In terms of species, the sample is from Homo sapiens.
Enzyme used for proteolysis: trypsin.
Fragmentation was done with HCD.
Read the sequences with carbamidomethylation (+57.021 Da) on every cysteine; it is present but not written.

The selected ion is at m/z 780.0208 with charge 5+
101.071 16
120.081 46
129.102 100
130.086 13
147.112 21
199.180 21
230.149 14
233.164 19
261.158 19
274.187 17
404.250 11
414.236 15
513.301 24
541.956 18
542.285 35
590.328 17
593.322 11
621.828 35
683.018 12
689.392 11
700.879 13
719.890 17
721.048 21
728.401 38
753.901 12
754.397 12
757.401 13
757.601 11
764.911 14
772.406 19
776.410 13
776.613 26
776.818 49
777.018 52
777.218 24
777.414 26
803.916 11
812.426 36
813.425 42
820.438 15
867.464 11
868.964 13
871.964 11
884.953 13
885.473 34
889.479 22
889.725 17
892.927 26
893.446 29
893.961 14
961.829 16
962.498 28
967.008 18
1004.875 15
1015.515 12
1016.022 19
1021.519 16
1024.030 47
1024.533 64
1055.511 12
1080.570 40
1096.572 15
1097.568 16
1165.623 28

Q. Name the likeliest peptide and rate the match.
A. [Acetyl]-ATKAVCVLKGDGPVQGIINFEQKESNGPVKVWGSIK
Reliability: 0.99
Other possibilities: none

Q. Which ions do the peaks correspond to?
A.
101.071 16 imm Q
120.081 46 imm F
129.102 100 y1-H2O
130.086 13 y1-NH3
147.112 21 y1
199.180 21 unknown
230.149 14 int. TK
233.164 19 unknown
261.158 19 unknown
274.187 17 unknown
404.250 11 y4
414.236 15 b4
513.301 24 b5
541.956 18 b16^3
542.285 35 unknown
590.328 17 y5
593.322 11 b11^2
621.828 35 b12^2
683.018 12 y18^3
689.392 11 y6
700.879 13 y13^2
719.890 17 b14^2
721.048 21 unknown
728.401 38 unknown
753.901 12 unknown
754.397 12 b7-H2O
757.401 13 unknown
757.601 11 unknown
764.911 14 unknown
772.406 19 b7
776.410 13 parent-H2O^5
776.613 26 parent-NH3^5
776.818 49 parent-NH3^5 13C
777.018 52 parent-NH3^5 13C2
777.218 24 parent-NH3^5 13C3
777.414 26 y21^3
803.916 11 b16-NH3^2
812.426 36 b16^2
813.425 42 unknown
820.438 15 y15-NH3^2
867.464 11 b8-H2O
868.964 13 b17^2
871.964 11 unknown
884.953 13 y16-NH3^2
885.473 34 b8
889.479 22 unknown
889.725 17 unknown
892.927 26 unknown
893.446 29 unknown
893.961 14 unknown
961.829 16 b27^3
962.498 28 unknown
967.008 18 y17^2
1004.875 15 unknown
1015.515 12 y18-NH3^2
1016.022 19 y18-NH3^2 13C
1021.519 16 unknown
1024.030 47 y18^2
1024.533 64 y18^2 13C
1055.511 12 unknown
1080.570 40 y19^2
1096.572 15 unknown
1097.568 16 unknown
1165.623 28 y21^2

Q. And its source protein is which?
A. Superoxide dismutase [Cu-Zn] (SOD1, P00441), residues 2 to 37.

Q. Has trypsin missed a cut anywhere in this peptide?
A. n = 4; after K3, K9, K23 and K30.